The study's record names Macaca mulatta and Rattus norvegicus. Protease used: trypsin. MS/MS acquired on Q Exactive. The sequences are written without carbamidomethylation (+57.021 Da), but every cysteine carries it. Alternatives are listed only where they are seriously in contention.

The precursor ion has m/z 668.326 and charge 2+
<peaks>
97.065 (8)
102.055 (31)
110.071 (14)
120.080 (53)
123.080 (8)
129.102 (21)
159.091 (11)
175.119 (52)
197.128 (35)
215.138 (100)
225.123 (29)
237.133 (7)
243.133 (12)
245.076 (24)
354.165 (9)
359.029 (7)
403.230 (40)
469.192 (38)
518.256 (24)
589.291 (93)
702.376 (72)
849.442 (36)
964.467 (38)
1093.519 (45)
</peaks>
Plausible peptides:
1) ELEDFIADLDR, 99%
Modified residues: none
Elemental formula: C58H90N14O22
Matched intensity: 86%
Backbone bonds with an ion: 8 of 10
Measured neutral mass: 1334.637 Da
Assigned peaks: 102.055 = a1; 120.080 = Imm-F; 175.119 = y1; 215.138 = a2; 225.123 = b2-H2O; 243.133 = b2; 245.076 = int. ED; 354.165 = b3-H2O; 403.230 = y3; 469.192 = b4-H2O; 518.256 = y4; 589.291 = y5; 702.376 = y6; 849.442 = y7; 964.467 = y8; 1093.519 = y9